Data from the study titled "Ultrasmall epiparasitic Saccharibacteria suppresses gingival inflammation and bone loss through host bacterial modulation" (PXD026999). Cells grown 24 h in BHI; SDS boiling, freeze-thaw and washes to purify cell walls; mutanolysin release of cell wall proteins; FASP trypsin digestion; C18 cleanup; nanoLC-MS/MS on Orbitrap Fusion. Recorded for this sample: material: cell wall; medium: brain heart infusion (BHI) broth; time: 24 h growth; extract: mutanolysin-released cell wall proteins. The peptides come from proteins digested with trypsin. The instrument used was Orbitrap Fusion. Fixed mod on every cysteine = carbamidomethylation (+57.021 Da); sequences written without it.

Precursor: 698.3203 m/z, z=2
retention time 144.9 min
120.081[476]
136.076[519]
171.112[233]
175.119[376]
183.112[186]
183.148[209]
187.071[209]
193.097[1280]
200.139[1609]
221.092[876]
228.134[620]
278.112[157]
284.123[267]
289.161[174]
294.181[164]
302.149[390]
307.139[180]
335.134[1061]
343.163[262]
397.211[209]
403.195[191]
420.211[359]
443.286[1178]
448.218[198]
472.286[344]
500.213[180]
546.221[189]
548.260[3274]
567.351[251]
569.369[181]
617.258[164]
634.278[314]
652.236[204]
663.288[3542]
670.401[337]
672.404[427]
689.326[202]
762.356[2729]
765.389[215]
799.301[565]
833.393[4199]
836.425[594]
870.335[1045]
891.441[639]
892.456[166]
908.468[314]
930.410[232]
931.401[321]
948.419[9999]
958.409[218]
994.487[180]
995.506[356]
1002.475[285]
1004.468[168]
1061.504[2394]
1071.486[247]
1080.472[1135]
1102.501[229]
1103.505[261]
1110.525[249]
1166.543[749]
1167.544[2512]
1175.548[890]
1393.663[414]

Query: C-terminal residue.
Arginine, i.e. R.

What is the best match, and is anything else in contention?
GYNIDAVDGAMNR (confidence 99%)

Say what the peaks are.
y1 +R (175.119) | y2 +N (289.161) | y5 +GAM (548.260) | y6 +D (663.288) | y7 +V (762.356) | y8 +A (833.393) | y9 +D (948.419) | y10 +I (1061.504) | y11 +N (1175.548) | b2 +GY (221.092) | b3 +N (335.134) | b4 +I (448.218) | b6 +DA (634.278) | y9-H2O (930.410) | y9-NH3 (931.401) | b5-NH3 (546.221) | b6-NH3 (617.258) | a2 (193.097) | a3 (307.139) | AV internal (171.112) | DA internal (187.071) | NI-CO internal (200.139) | NI internal (228.134) | YN internal (278.112) | NID internal (343.163) | immonium Y (136.076)

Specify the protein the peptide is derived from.
Cell division protein DivIVA (APY09_07190, A0A0V8RT38), residues 55 to 67.